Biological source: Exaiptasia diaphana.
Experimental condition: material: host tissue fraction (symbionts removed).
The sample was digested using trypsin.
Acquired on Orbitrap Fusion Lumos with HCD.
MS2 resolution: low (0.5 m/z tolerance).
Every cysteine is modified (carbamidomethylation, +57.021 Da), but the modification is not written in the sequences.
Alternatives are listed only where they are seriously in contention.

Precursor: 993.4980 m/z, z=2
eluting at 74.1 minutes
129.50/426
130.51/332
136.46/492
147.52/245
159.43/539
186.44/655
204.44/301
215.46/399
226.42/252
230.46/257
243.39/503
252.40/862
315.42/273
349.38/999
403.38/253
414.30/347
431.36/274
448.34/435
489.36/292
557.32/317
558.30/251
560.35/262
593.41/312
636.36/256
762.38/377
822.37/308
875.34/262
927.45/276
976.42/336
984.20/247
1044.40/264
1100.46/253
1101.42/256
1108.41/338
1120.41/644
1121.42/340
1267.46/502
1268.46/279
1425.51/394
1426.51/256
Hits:
1) ANYVISAFGSTLSDENVAK (confident)
PTMs: none
Molecular formula: C87H136N22O31
Cleavages seen: 9 of 18
Species: Exaiptasia diaphana
Precursor neutral mass: 1984.981 Da
Residues whose order the peaks leave open: A1-V4, S6-A7, G9-S10, S13-D14, N16-K19
Interpreted peaks: 431.36 y4, 448.34 b4, 560.35 y5, 762.38 y7, 875.34 y8, 976.42 y9, 984.20 precursor-H2O^2+, 1120.41 y11, 1121.42 y11 M+1, 1267.46 y12, 1268.46 y12 M+1, 1425.51 y14